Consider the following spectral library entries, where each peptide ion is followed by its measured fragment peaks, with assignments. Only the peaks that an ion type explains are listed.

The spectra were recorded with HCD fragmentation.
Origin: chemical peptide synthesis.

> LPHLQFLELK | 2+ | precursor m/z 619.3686
{110.071, 19} <imm H>
{120.081, 44} <imm F>
{129.102, 20} <y1-H2O>
{130.086, 13} <y1-NH3>
{147.113, 35} <y1>
{183.149, 12} <a2>
{211.144, 9} <b2>
{223.155, 11} <HL-CO internal>
{233.165, 20} <FL-CO internal>
{235.120, 21} <PH internal>
{242.186, 6} <y2-H2O>
{243.136, 5} <LE internal>
{251.150, 17} <HL internal>
{260.197, 39} <y2>
{261.160, 8} <FL internal>
{330.191, 9} <b3-H2O>
{348.202, 15} <b3>
{371.232, 5} <y3-H2O>
{379.210, 5} <HLQ internal>
{389.236, 7} <y3>
{443.271, 4} <b4-H2O>
{461.283, 7} <b4>
{502.324, 5} <y4>
{514.300, 100} <y8++>
{518.262, 6} <QFLE internal>
{526.277, 6} <HLQF internal>
{562.826, 58} <y9++>
{589.349, 5} <b5>
{610.365, 5} <precursor-H2O++>
{623.335, 5} <PHLQF internal>
{649.395, 10} <y5>
{736.414, 11} <b6>
{759.440, 4} <y6-H2O>
{760.424, 8} <y6-NH3>
{777.451, 24} <y6>
{849.500, 6} <b7>
{890.535, 40} <y7>
{978.544, 21} <b8>
{1027.592, 24} <y8>
{1091.627, 4} <b9>
Confidence: 0.99

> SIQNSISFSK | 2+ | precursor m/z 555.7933
{101.071, 8} <imm Q>
{120.081, 12} <imm F>
{129.102, 7} <y1-H2O>
{147.113, 9} <y1>
{173.128, 100} <a2>
{201.124, 32} <b2>
{234.146, 10} <y2>
{235.109, 3} <SF internal>
{243.110, 4} <QN internal>
{329.182, 12} <b3>
{381.215, 9} <y3>
{426.201, 3} <b4-NH3>
{443.225, 3} <b4>
{446.729, 28} <y8-H2O++>
{455.735, 19} <y8++>
{468.245, 36} <y4>
{581.330, 6} <y5>
{668.362, 14} <y6>
{782.404, 37} <y7>
{892.454, 7} <y8-H2O>
{893.436, 40} <y8-NH3>
{910.465, 50} <y8>
Confidence: 0.99

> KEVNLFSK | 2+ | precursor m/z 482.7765
{120.081, 52} <imm F>
{129.102, 100} <y1-H2O>
{130.086, 24} <y1-NH3>
{147.113, 31} <y1>
{200.139, 9} <NL-CO internal>
{201.124, 4} <EV-CO internal>
{211.108, 5} <EV-H2O internal>
{214.119, 21} <VN internal>
{216.134, 16} <y2-H2O>
{228.134, 12} <NL internal>
{229.116, 3} <EV internal>
{234.145, 54} <y2>
{235.107, 3} <FS internal>
{240.134, 14} <b2-H2O>
{241.117, 10} <b2-NH3>
{258.144, 7} <b2>
{325.150, 19} <EVN-H2O internal>
{327.203, 21} <VNL internal>
{339.203, 6} <b3-H2O>
{340.187, 4} <b3-NH3>
{343.161, 27} <EVN internal>
{363.204, 5} <y3-H2O>
{375.202, 9} <NLF internal>
{381.213, 34} <y3>
{454.230, 19} <b4-NH3>
{456.245, 12} <EVNL internal>
{462.232, 3} <NLFS internal>
{471.256, 6} <b4>
{474.268, 7} <precursor-NH3++>
{494.297, 10} <y4>
{567.314, 14} <b5-NH3>
{584.342, 16} <b5>
{608.340, 13} <y5>
{707.408, 18} <y6>
{731.410, 3} <b6>
{818.442, 5} <b7>
{836.452, 15} <y7>
Confidence: 0.99

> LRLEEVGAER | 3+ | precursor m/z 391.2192
{102.055, 2} <imm E>
{112.087, 2} <imm R-NH3>
{129.066, 6} <GA internal>
{158.093, 3} <y1-NH3>
{175.119, 22} <y1>
{188.103, 3} <y3++>
{201.088, 1} <AE internal>
{215.140, 2} <LE-CO internal>
{216.614, 1} <y4++>
{243.135, 2} <LE internal>
{253.166, 16} <b2-NH3>
{256.664, 2} <b4++>
{258.109, 2} <GAE internal>
{270.193, 12} <b2>
{286.152, 2} <y2-H2O>
{287.135, 6} <y2-NH3>
{304.162, 15} <y2>
{321.185, 1} <b5++>
{355.282, 3} <a3>
{358.173, 2} <y3-NH3>
{366.251, 2} <b3-NH3>
{372.178, 1} <LEE internal>
{375.199, 11} <y3>
{383.277, 5} <b3>
{399.235, 2} <RLE internal>
{414.210, 1} <y4-H2O>
{415.194, 6} <y4-NH3>
{432.221, 100} <y4>
{484.325, 9} <a4>
{494.310, 1} <b4-H2O>
{495.294, 2} <b4-NH3>
{512.321, 28} <b4>
{528.279, 2} <RLEE internal>
{531.290, 10} <y5>
{613.368, 24} <a5>
{623.352, 2} <b5-H2O>
{641.363, 47} <b5>
{660.331, 1} <y6>
Confidence: 0.99

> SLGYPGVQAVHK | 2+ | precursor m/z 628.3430
{136.076, 8} <imm Y>
{147.113, 2} <y1>
{173.128, 14} <a2>
{193.097, 6} <GY-CO internal>
{201.123, 14} <b2>
{221.091, 1} <GY internal>
{258.145, 26} <b3>
{266.161, 1} <y2-H2O>
{284.171, 4} <y2>
{383.241, 1} <y3>
{393.213, 32} <a4>
{403.198, 1} <b4-H2O>
{418.243, 33} <y8++>
{421.208, 13} <b4>
{454.277, 2} <y4>
{499.775, 7} <y9++>
{528.285, 11} <y10++>
{552.315, 3} <PGVQAV internal>
{582.335, 3} <y5>
{584.827, 1} <y11++>
{619.338, 1} <precursor-H2O++>
{738.425, 4} <y7>
{835.478, 100} <y8>
{998.546, 2} <y9>
{1055.562, 15} <y10>
{1109.577, 1} <b11>
Confidence: 0.99

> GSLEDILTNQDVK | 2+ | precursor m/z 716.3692
{129.102, 3} <y1-H2O>
{130.086, 5} <y1-NH3>
{145.061, 3} <b2>
{147.113, 12} <y1>
{173.128, 5} <SL-CO internal>
{201.123, 8} <SL internal>
{215.139, 9} <LT internal>
{229.117, 4} <DI internal>
{240.134, 55} <b3-H2O>
{243.108, 4} <NQ internal>
{243.134, 20} <LE internal>
{245.076, 7} <ED internal>
{246.181, 14} <y2>
{258.145, 14} <b3>
{312.155, 5} <SLE-H2O internal>
{330.165, 4} <SLE internal>
{359.192, 6} <a4>
{361.208, 12} <y3>
{369.176, 6} <b4-H2O>
{387.187, 9} <b4>
{443.250, 6} <DILT internal>
{445.193, 5} <SLED internal>
{459.183, 11} <TNQD internal>
{472.240, 6} <y4-NH3>
{484.203, 18} <b5-H2O>
{489.266, 11} <y4>
{502.214, 17} <b5>
{586.282, 6} <y5-NH3>
{587.302, 8} <a6>
{597.287, 10} <b6-H2O>
{603.310, 29} <y5>
{615.298, 14} <b6>
{686.348, 3} <y6-H2O>
{687.329, 5} <y6-NH3>
{704.357, 87} <y6>
{799.432, 5} <y7-H2O>
{800.408, 7} <y7-NH3>
{817.441, 100} <y7>
{930.525, 30} <y8>
{1027.543, 3} <y9-H2O>
{1028.522, 4} <y9-NH3>
{1045.552, 54} <y9>
{1156.590, 6} <y10-H2O>
{1174.595, 28} <y10>
Confidence: 0.99